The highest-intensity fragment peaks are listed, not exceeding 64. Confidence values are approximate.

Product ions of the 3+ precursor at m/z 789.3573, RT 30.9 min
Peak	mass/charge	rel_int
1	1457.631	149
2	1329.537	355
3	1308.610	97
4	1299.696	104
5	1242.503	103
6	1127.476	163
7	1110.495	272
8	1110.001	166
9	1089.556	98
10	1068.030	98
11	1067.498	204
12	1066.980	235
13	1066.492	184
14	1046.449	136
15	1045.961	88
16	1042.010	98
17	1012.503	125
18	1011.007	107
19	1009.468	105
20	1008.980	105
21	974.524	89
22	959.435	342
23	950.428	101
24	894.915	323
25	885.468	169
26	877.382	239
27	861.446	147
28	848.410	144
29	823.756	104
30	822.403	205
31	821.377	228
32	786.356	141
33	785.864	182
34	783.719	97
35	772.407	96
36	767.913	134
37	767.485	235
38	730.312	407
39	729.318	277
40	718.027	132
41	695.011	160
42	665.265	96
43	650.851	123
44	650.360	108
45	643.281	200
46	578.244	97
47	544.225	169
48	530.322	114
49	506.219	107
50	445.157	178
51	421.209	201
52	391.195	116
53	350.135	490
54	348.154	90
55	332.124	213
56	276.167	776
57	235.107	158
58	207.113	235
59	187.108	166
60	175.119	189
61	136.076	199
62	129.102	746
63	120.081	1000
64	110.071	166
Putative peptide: FSDVEFAIKSDSYFSHDDTR (0.99)
Formula: C105H148N26O37
Theoretical neutral mass: 2365.0499 Da
Precursor error: +0.1 ppm
Matched intensity: 61%
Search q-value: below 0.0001
From protein: Meso-diaminopimelate D-dehydrogenase (Amuc_0581, B2UPE1)
Residues: 187-206
Taxon: Akkermansia muciniphila
Ions assigned: {"y1": 175.119, "y2": 276.167, "y3": 391.195, "y4": 506.219, "y5": 643.281, "y6": 730.312, "y7": 877.382, "y9": 1127.476, "y10": 1242.503, "y11": 1329.537, "y11(2+)": 665.265, "y12": 1457.631, "y12(2+)": 729.318, "y13(2+)": 785.864, "y14(2+)": 821.377, "y15(2+)": 894.915, "y16(2+)": 959.435, "y17(2+)": 1008.980, "y18(2+)": 1066.492, "y19(2+)": 1110.001, "b2": 235.107, "b3": 350.135, "b5": 578.244, "b18(2+)": 1045.961, "y16-H2O(2+)": 950.428, "b3-H2O": 332.124, "b12-H2O": 1308.610, "a2": 207.113, "int. EFA": 348.154, "imm H": 110.071, "imm F": 120.081, "imm Y": 136.076, "y19(2+) 13C": 1110.495}

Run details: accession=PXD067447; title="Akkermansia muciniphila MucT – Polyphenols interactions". Material from Akkermansia muciniphila ATCC BAA-835 was analysed. Digested with trypsin. Recorded with HCD fragmentation (instrument: Orbitrap Exploris 480).